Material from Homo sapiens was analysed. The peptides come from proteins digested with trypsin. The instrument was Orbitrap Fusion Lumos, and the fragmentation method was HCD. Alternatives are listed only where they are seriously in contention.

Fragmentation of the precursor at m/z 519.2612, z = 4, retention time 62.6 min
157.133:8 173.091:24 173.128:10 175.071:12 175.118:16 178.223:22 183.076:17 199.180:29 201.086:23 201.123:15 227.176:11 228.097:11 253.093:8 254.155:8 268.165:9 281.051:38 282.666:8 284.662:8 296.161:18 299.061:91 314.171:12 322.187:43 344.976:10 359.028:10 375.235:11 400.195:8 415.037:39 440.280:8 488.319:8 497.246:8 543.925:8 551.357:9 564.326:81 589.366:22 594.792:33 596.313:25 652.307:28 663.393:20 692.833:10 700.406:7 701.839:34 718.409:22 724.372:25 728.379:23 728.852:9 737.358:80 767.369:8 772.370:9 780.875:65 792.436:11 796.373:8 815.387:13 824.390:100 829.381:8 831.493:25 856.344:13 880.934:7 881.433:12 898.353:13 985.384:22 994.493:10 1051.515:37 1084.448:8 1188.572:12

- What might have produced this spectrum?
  {"EALLSSAVDHGSDEVK[GG]FR": 0.99}

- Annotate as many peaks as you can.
  173.091 = a2, 173.128 = internal LS-28, 175.071 = internal SS, 175.118 = y1, 183.076 = b2-18, 199.180 = internal LL-28, 201.086 = b2, 201.123 = internal LS, 227.176 = internal LL, 253.093 = internal DH, 282.666 = y3^2+, 296.161 = b3-18, 314.171 = b3, 322.187 = y2, 564.326 = y3, 594.792 = y9^2+, 652.307 = y10^2+, 663.393 = y4, 692.833 = y11-18^2+, 701.839 = y11^2+, 737.358 = y12^2+, 780.875 = y13^2+, 792.436 = y5, 815.387 = y14-18^2+, 824.390 = y14^2+, 880.934 = y15^2+, 881.433 = y15^2+ isotope, 994.493 = y7, 1051.515 = y8, 1188.572 = y9

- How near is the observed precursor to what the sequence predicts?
  The theoretical m/z is 519.2605, which gives an error of +1.4 ppm.

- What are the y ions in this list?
  y1, y2, y3, y4, y5, y7, y8, y9, y10, y11, y12, y13, y14 and y15.